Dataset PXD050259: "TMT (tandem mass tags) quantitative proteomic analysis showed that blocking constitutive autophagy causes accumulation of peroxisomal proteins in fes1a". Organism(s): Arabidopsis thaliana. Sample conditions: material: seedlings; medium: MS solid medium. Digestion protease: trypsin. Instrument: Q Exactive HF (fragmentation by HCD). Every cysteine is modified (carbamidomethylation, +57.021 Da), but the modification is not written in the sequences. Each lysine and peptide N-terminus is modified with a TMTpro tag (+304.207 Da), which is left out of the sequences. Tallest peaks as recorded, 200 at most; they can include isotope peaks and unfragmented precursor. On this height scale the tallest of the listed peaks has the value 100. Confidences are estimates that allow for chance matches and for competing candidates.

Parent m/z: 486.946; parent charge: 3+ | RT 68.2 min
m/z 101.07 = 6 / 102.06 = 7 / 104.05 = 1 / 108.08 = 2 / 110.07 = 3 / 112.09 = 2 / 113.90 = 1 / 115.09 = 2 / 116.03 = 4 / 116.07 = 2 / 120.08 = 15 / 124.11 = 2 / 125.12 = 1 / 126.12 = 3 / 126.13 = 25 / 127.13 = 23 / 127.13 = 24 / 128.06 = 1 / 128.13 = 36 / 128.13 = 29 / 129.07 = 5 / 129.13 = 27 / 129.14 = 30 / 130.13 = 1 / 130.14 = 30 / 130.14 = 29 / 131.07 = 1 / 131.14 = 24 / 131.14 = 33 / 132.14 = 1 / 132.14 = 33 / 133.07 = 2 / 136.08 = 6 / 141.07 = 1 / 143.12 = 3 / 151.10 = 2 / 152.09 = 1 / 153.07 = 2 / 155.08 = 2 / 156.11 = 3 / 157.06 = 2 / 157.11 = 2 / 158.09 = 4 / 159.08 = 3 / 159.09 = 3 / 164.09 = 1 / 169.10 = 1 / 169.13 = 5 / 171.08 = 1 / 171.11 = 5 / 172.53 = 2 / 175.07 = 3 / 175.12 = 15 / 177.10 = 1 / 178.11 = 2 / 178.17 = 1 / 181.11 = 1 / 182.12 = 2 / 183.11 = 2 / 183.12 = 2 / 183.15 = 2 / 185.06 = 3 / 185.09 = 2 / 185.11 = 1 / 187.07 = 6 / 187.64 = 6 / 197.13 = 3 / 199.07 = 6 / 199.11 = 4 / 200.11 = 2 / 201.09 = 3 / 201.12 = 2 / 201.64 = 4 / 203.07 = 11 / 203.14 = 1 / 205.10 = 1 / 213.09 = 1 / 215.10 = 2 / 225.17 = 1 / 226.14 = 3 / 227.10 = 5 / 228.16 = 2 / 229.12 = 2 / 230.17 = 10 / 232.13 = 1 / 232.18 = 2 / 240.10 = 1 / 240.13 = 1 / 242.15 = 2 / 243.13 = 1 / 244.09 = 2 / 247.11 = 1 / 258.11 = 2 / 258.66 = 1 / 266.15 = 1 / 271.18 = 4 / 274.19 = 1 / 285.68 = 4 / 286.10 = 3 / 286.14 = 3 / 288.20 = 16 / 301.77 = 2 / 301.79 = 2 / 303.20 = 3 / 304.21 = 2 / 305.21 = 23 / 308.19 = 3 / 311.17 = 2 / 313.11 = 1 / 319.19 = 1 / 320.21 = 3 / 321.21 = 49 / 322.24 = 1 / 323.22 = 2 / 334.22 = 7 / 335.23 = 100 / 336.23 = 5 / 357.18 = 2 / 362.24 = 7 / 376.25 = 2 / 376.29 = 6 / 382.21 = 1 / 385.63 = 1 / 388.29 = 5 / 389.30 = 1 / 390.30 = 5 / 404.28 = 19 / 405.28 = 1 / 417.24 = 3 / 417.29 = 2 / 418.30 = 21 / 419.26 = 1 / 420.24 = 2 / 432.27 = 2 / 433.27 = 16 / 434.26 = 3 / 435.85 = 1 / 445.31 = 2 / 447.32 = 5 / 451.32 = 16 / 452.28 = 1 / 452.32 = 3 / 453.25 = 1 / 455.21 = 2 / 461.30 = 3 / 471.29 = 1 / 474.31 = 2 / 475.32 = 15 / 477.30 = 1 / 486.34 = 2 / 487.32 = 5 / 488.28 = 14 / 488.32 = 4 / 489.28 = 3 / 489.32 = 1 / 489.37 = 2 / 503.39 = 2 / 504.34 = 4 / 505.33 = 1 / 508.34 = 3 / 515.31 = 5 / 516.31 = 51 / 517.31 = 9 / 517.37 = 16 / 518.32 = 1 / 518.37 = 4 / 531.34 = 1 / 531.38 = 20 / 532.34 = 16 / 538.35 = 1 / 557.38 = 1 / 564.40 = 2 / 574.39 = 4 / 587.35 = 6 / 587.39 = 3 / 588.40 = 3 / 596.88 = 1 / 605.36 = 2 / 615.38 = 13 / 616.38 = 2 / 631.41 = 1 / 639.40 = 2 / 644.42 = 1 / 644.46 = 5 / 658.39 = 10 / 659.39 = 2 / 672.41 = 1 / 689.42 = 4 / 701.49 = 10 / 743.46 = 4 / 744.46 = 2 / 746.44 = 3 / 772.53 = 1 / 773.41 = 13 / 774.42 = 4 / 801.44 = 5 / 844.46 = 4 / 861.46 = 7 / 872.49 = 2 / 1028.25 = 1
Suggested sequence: PNVADAVAELR - almost certain
Elemental formula: C57[13C]7H108N16[15N]2O20; Matched intensity: 43%; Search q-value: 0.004; Stretches of unproven order: P1-N2, V7-A8
Peaks accounted for: Imm-E at 102.06, Imm-R-NH3 at 112.09, tag reporter at 126.12, tag reporter at 126.13, tag reporter at 127.13, tag reporter at 127.13, tag reporter at 128.13, tag reporter at 128.13, tag reporter at 129.13, tag reporter at 129.14, tag reporter at 130.14, tag reporter at 130.14, tag reporter at 131.14, tag reporter at 131.14, tag reporter at 132.14, tag reporter at 132.14, y1-H2O at 157.11, y1-NH3 at 158.09, y1 at 175.12, y2-NH3 at 271.18, y2 at 288.20, intact tag at 305.21, y3 at 417.24, b2 at 516.31, b2 iso1 at 517.31, y5 at 587.35, b3 at 615.38, b3 iso1 at 616.38, y6 at 658.39, y6 iso1 at 659.39, y7 at 773.41, y7 iso1 at 774.42, b5 at 801.44, b6 at 872.49